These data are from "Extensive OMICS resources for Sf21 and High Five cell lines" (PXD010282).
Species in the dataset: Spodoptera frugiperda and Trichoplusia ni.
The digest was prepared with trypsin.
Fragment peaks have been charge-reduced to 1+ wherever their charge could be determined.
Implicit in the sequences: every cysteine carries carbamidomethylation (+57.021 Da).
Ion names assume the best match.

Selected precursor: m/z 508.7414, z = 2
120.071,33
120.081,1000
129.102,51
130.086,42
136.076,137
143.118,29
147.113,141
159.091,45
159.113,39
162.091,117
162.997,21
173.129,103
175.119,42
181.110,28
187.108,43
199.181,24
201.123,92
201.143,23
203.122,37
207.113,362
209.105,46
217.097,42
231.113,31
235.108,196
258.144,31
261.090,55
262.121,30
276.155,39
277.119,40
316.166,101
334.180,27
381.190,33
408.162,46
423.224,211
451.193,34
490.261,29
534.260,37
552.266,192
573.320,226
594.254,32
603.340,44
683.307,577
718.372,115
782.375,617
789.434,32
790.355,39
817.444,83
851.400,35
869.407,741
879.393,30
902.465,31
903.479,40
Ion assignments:
147.113 y1 +K
276.155 y2 +E
423.224 y3 +F
552.266 y4 +E
683.307 y5 +M
782.375 y6 +V
869.407 y7 +S
235.108 b2 +FS
334.180 b3 +V
594.254 b5 +ME
129.102 y1-H2O
130.086 y1-NH3
258.144 y2-H2O
534.260 y4-H2O
851.400 y7-H2O
217.097 b2-H2O
316.166 b3-H2O
207.113 a2
159.113 int SV-CO
187.108 int SV
261.090 int ME
277.119 int EF
120.081 imm. F
Call: FSVMEFEK
How sure: 99%
Next best: none close
PTMs: none | Formula: C47H69N9O14S | Calculated mass: 1015.4685 Da | Mass error: -0.2 ppm | Backbone bonds with an ion: 7 of 7 | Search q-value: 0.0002 | From protein: GDP-Man:Man(3)GlcNAc(2)-PP-Dol alpha-1,2-mannosyltransferase (LOC113500338, A0A7E5W9L7) | Residues: 471-478